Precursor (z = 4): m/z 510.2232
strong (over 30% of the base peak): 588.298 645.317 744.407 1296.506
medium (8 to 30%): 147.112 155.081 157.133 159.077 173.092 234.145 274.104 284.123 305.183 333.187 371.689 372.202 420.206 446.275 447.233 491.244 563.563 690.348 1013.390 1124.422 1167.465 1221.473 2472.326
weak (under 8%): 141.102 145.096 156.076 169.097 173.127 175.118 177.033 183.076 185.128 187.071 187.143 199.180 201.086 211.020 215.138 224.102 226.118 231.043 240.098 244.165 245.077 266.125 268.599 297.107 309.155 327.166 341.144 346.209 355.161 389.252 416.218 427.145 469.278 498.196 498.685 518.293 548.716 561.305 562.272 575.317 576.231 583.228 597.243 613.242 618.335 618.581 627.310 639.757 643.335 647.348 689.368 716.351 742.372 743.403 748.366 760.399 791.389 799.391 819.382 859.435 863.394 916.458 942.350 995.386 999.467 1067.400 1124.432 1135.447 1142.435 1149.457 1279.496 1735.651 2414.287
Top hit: ATC[Glutathione]APQHGAPGPGPADASK (75%)
Explained peaks: 588.298 y6+; 645.317 y7+; 1296.506 b11+; 491.244 y5+; 420.206 y4+; 284.123 int. PAD; 155.081 b2-H2O+; 173.092 b2+; 371.689 y8++; 305.183 y3+; 1124.422 b9-H2O+; 1221.473 b10-H2O+; 234.145 y2+; 159.077 int. AS; 147.112 y1+; 274.104 int. DAS; 226.118 int. PQ; 309.155 int. PGPG; 145.096 a2+; 355.161 int. PADA; 639.757 b11-H2O++; 1142.435 b9+; 799.391 y9+; 141.102 int. AP-CO; 266.125 int. QH; 498.685 b7-H2O++; 627.310 y7-H2O+; 742.372 y8+; 169.097 int. AP; 187.071 int. AD; 341.144 int. GPAD

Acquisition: Sampled organism(s): Homo sapiens. The study develops a BioID proximity-labelling design for endogenous p53 in which a T2A-BirA* module is knocked into the TP53 locus and a base editor converts T2A cleavage into a p53-BirA* fusion, giving isogenic control and bait populations. Endogenous-design samples are compared with forced overexpression of p53-BirA* and parental controls by label-free quantification after doxorubicin treatment, in biological triplicate. Sample details: strain: HCT116; material: cells; treatment: doxorubicin and biotin; dose: doxorubicin 1 µM; biotin 50 µM; time: 24 h; medium: McCoy's 5A with dialyzed FBS; extract: streptavidin enrichment of biotinylated proteins. Protein digestion was performed with trypsin. The mass spectrometer used for acquisition was Q Exactive. Multiply charged fragments may be listed at their singly charged m/z, since the data were charge-deconvoluted.